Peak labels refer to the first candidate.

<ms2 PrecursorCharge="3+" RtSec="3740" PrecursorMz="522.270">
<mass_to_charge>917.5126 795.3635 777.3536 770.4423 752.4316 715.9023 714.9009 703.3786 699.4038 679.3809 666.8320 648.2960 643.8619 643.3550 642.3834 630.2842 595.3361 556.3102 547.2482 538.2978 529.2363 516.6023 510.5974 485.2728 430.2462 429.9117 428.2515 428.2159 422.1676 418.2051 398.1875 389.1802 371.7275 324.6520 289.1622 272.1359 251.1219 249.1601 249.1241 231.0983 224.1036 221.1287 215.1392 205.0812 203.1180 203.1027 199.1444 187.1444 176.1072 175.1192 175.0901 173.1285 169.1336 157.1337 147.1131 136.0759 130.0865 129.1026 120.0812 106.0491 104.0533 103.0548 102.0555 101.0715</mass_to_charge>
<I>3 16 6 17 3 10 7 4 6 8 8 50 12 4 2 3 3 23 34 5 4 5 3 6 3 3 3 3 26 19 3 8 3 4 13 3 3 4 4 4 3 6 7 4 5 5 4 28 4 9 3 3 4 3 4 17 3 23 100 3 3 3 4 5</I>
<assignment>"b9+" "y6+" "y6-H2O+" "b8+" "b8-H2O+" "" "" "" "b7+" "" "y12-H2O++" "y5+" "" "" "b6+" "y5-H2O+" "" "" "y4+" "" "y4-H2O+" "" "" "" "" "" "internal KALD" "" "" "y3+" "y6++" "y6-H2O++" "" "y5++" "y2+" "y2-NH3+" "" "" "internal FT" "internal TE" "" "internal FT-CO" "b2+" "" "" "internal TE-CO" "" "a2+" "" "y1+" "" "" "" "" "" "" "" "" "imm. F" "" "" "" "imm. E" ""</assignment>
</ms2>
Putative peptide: TIKALDGAFTEENR (confidence 0.99)
Modified residues: none
Monoisotopic mass: 1563.7893 Da
Bond coverage: 9 of 13
Protein match: Talin-1 (TLN1, Q9Y490)
Position in protein: 1542-1555
Species: Homo sapiens
Neutral mass: 1563.788 Da
Residues whose order the peaks leave open: T1-I2, K3-D6

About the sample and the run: Taxon: Homo sapiens. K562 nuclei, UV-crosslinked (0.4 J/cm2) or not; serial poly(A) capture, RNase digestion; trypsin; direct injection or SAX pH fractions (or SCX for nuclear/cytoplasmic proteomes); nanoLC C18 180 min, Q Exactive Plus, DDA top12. Conditions of this sample: strain: K562; material: cytoplasmic fraction; extract: total protein; method: nanoLC-MS/MS Q Exactive Plus, data-dependent. The proteins had been digested by trypsin. Note that fragmentation was by HCD.